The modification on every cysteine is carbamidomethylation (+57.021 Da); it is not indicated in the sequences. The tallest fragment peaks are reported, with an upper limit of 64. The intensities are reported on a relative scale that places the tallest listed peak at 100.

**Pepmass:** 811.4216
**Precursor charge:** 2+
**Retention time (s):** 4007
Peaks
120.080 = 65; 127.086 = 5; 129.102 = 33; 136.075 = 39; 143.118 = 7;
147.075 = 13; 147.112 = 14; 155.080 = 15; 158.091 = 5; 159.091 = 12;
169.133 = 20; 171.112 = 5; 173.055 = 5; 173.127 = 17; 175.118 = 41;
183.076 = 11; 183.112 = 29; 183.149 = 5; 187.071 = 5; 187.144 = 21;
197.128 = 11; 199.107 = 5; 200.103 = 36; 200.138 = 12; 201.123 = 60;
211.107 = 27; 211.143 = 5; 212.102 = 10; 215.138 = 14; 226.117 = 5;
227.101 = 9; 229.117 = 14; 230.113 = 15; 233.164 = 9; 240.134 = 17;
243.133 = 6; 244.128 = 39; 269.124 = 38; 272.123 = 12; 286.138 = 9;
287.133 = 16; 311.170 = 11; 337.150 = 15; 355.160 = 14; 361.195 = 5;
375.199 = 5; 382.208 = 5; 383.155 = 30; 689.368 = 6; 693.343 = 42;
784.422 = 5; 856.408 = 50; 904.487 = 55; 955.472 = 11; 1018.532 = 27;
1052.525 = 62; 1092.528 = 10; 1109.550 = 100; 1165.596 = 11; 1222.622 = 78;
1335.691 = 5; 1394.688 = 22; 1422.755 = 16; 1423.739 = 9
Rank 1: AQSIGFNPTALFAER
P(correct): 0.99
PTMs: none | Elemental formula: C73H112N20O22 | Calculated mass: 1620.8260 Da | Mass error: +1.6 ppm | Bond coverage: 8 of 14 | Protein: Translation initiation factor eIF2B subunit epsilon (PHATRDRAFT_46479, B7G1D3) | Location: 514-528 | Species: Phaeodactylum tricornutum | Precursor neutral mass: 1620.829 Da
Matched peaks:
- immonium F, 120.08
- y_1-NH3, 158.09
- y_1, 175.12
- b_2-NH3, 183.08
- b_2, 200.10
- b_3-H2O, 269.12
- b_3, 287.13
- y_3, 375.20
- b_4-H2O, 382.21
- y_6-NH3, 689.37
- y_8, 904.49
- y_9, 1018.53
- y_10, 1165.60
- y_11, 1222.62
- y_12, 1335.69

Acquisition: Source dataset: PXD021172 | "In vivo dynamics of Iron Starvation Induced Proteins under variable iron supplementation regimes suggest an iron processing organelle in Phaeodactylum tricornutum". The sample was sourced from Phaeodactylum tricornutum. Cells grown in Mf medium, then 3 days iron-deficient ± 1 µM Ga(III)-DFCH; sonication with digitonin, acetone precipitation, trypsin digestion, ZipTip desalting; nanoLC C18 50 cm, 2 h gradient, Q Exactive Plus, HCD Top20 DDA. Experimental condition: material: cells. Cleavage enzyme: trypsin. The peptides were measured on Q Exactive Plus.